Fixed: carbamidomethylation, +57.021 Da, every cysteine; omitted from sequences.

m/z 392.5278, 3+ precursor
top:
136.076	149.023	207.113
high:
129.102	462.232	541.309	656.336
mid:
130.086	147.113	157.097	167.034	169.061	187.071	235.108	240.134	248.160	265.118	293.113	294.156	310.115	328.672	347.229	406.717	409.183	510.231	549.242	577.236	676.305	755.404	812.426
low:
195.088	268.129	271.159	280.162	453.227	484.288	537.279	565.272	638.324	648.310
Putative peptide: AYEGVDGHVTK, 99%
Modified residues: none
Elemental formula: C51H78N14O18
Monoisotopic mass: 1174.5619 Da
Cleavages seen: 9 of 10
Neutral mass: 1174.562 Da
Assignments:
129.102: y1-H2O
130.086: y1-NH3
136.076: Imm-Y
147.113: y1
157.097: int(GV)
169.061: int(EG-H2O)
187.071: int(EG)
195.088: int(GH)
207.113: a2
235.108: b2
248.160: y2
265.118: int(YE-CO)
271.159: y5 2+
293.113: int(YE)
294.156: int(GHV)
310.115: int(DGH)
328.672: y6 2+
347.229: y3
406.717: y8 2+
409.183: int(VDGH)
462.232: y9-H2O 2+
484.288: y4
541.309: y5
638.324: y6-H2O
656.336: y6
755.404: y7
812.426: y8

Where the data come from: Enzymatic digestion was performed using trypsin. Spectra from Q Exactive HF.